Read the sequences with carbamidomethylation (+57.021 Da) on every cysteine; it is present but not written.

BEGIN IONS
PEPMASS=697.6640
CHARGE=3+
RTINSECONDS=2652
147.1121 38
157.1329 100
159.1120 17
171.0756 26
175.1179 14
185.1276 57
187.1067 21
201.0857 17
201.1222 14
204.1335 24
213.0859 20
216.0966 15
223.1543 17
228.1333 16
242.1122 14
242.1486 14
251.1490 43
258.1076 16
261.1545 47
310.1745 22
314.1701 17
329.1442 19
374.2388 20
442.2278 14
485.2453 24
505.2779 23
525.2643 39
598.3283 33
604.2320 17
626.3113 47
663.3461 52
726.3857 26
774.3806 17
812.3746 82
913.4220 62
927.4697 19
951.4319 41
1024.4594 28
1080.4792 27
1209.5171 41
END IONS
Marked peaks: 812.3746 y8; 913.4220 y9; 626.3113 y6; 525.2643 y5; 147.1121 y1; 1024.4594 y10-NH3; 310.1745 y2; 187.1067 b2; 159.1120 a2; 216.0966 TGG internal
Best hit: VSTSALTSSSEQTGETGGTYK
Certainty: very likely
Calculated monoisotopic mass: 2089.9651 Da | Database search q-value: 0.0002 | Protein match: Receptor-interacting serine/threonine-protein kinase 3-like (LOC115586810, A0A671YB67) | Observed mass: 2089.970 Da

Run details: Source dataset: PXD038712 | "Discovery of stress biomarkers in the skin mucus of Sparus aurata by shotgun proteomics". The sample was prepared from Sparus aurata. Experimental condition: material: skin mucus; treatment: repeated net-handling. Enzyme: trypsin. The mass spectrometer used for acquisition was Q Exactive.